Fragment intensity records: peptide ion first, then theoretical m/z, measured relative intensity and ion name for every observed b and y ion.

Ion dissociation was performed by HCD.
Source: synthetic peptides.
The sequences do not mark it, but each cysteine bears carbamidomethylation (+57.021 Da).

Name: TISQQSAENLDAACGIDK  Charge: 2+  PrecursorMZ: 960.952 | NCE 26
147.11: 6% [y1+]
215.14: 32% [b2+]
262.14: 42% [y2+]
302.17: 10% [b3+]
375.22: 6% [y3+]
430.23: 16% [b4+]
432.25: 39% [y4+]
558.29: 35% [b5+]
592.28: 52% [y5+]
645.32: 16% [b6+]
663.31: 45% [y6+]
716.36: 10% [b7+]
734.35: 45% [y7+]
746.34: 23% [y14++]
810.37: 26% [y15++]
849.38: 71% [y8+]
853.89: 100% [y16++]
959.44: 6% [b9+]
962.46: 35% [y9+]
1072.53: 16% [b10+]
1076.50: 61% [y10+]
1187.55: 13% [b11+]
1205.55: 58% [y11+]
1258.59: 6% [b12+]
1276.58: 48% [y12+]
1329.63: 6% [b13+]
1363.62: 94% [y13+]
1491.67: 23% [y14+]

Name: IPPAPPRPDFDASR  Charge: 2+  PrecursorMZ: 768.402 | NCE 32
175.12: 41% [y1+]
211.14: 17% [b2+]
262.15: 3% [y2+]
333.19: 94% [y3+]
379.23: 9% [b4+]
579.29: 22% [y10++]
595.28: 46% [y5+]
663.33: 18% [y12++]
711.86: 100% [y13++]
807.36: 9% [y7+]
941.52: 37% [b9+]
1157.57: 4% [y10+]
1203.62: 58% [b11+]
1325.66: 14% [y12+]

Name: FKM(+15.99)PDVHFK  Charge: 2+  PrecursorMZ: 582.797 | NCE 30
147.11: 15% [y1+]
276.17: 74% [b2+]
294.18: 17% [y2+]
423.21: 28% [b3+]
431.24: 16% [y3+]
436.21: 10% [b7++]
445.22: 6% [y7++]
509.26: 23% [y8++]
530.31: 23% [y4+]
635.29: 4% [b5+]
645.34: 8% [y5+]
734.35: 2% [b6+]
742.39: 100% [y6+]
871.41: 12% [b7+]
889.42: 62% [y7+]
1018.48: 4% [b8+]

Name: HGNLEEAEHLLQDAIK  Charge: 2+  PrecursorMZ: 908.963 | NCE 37
147.11: 20% [y1+]
195.09: 45% [b2+]
309.13: 31% [b3+]
422.21: 15% [b4+]
509.22: 100% [b9++]
551.26: 16% [b5+]
565.76: 44% [b10++]
574.32: 16% [y5+]
686.34: 14% [b12++]
687.40: 18% [y6+]
743.85: 42% [b13++]
880.38: 48% [b8+]
1017.44: 13% [b9+]
1130.52: 15% [b10+]

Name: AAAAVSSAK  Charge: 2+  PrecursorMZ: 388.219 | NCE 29
143.08: 99% [b2+]
147.11: 34% [y1+]
214.12: 29% [b3+]
218.15: 21% [y2+]
285.16: 6% [b4+]
305.18: 21% [y3+]
317.18: 2% [y7++]
392.21: 53% [y4+]
491.28: 54% [y5+]
562.32: 67% [y6+]
633.36: 100% [y7+]
704.39: 19% [y8+]

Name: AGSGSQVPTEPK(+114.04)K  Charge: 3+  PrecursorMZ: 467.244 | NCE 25
129.07: 9% [b2+]
216.10: 10% [b3+]
243.66: 5% [y3++]
273.12: 7% [b4+]
360.15: 6% [b5+]
389.25: 1% [y2+]
407.23: 85% [y6++]
456.76: 8% [y7++]
486.30: 32% [y3+]
488.21: 26% [b6+]
564.31: 1% [y9++]
587.28: 13% [b7+]
592.82: 2% [y10++]
615.35: 9% [y4+]
636.33: 4% [y11++]
664.84: 3% [y12++]
716.39: 15% [y5+]
785.38: 1% [b9+]
813.45: 100% [y6+]
912.51: 4% [y7+]

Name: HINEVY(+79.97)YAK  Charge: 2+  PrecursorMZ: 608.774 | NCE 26
147.11: 18% [y1+]
218.15: 9% [y2+]
251.15: 65% [b2+]
365.19: 3% [b3+]
381.21: 6% [y3+]
418.67: 5% [b6++]
494.24: 6% [b4+]
540.24: 2% [y8++]
593.30: 10% [b5+]
624.24: 11% [y4+]
723.31: 9% [y5+]
836.33: 16% [b6+]
852.35: 4% [y6+]
966.40: 100% [y7+]
999.40: 15% [b7+]
1070.43: 23% [b8+]
1079.48: 30% [y8+]

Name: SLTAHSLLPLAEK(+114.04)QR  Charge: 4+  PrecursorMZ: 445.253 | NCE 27
175.12: 10% [y1+]
201.12: 25% [b2+]
273.16: 5% [y3++]
302.17: 1% [b3+]
303.18: 25% [y2+]
319.18: 5% [y7+++]
337.68: 4% [y4++]
355.70: 5% [b7++]
373.20: 18% [y5++]
412.24: 11% [b8++]
429.74: 3% [y6++]
460.76: 17% [b9++]
469.27: 7% [y11+++]
478.27: 61% [y7++]
510.27: 17% [b5+]
517.31: 5% [b10++]
526.63: 10% [y13+++]
534.81: 4% [y8++]
545.32: 40% [y3+]
564.32: 2% [y14+++]
597.30: 4% [b6+]
617.35: 4% [b12++]
674.36: 65% [y4+]
703.40: 3% [y11++]
710.38: 19% [b7+]
745.40: 100% [y5+]
823.47: 25% [b8+]
858.48: 21% [y6+]
955.53: 12% [y7+]
1033.60: 2% [b10+]

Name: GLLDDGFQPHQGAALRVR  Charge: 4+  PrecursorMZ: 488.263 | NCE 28
171.11: 12% [b2+]
284.20: 3% [b3+]
368.88: 5% [y10+++]
371.74: 3% [y7++]
435.77: 4% [y8++]
460.59: 2% [y12+++]
479.60: 14% [y13+++]
504.30: 7% [y9++]
517.94: 15% [y14+++]
552.82: 100% [y10++]
556.29: 21% [y15+++]
593.98: 10% [y16+++]
616.85: 21% [y11++]
690.39: 6% [y12++]
718.90: 19% [y13++]
776.41: 18% [y14++]
833.92: 17% [y15++]
838.93: 2% [b16++]